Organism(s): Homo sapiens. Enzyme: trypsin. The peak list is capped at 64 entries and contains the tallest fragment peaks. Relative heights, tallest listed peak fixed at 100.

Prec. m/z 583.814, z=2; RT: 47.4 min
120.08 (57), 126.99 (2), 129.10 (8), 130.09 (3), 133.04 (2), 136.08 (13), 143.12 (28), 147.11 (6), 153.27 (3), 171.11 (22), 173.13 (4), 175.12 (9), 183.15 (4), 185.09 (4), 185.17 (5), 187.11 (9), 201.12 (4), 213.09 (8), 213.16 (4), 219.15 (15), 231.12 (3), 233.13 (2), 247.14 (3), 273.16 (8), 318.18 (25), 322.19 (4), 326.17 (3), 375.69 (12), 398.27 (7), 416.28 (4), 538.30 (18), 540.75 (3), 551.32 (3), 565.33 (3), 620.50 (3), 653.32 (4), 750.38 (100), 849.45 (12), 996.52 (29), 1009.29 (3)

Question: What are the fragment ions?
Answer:
* 175.12 = y1
* 538.30 = y4
* 750.38 = y6
* 375.69 = y6 2+
* 849.45 = y7
* 996.52 = y8
* 171.11 = b2
* 318.18 = b3
* 143.12 = a2
* 185.09 = internal PD-CO
* 213.09 = internal PD
* 219.15 = internal VF-CO
* 247.14 = internal VF
* 326.17 = internal PDI
* 120.08 = imm(F)
* 136.08 = imm(Y)

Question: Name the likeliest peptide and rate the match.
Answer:
- AVFVPDIYSR, 99%